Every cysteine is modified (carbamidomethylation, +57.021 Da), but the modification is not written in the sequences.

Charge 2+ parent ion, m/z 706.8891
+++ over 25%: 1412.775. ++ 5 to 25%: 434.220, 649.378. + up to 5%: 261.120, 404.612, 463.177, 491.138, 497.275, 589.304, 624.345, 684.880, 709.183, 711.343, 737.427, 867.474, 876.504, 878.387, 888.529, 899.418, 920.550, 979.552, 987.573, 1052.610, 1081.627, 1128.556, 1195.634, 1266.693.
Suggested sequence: DGRPVVIELTDAK, confident
PTMs: none
Calculated monoisotopic mass: 1411.7671 Da
Precursor error: -2.4 ppm
Cleavages seen: 7 of 12
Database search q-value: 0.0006
Peak assignments: 434.220 (y4); 589.304 (b11-H2O²⁺); 624.345 (b6); 649.378 (y12²⁺); 737.427 (b7); 979.552 (b9); 987.573 (y9); 1195.634 (b11); 1266.693 (b12); 1412.775 (precursor)

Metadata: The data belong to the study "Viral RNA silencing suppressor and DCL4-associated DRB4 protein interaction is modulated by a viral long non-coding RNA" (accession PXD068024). This one is from Nicotiana benthamiana. Recorded for this sample: material: leaf; treatment: TurboID-EYFP-p14 (bait); extract: streptavidin enrichment of biotinylated proteins; dose: 200 µM biotin; time: 40 h post-infiltration plus 6 h biotin; method: timsTOF Pro 2, DDA. Protein cleavage by trypsin.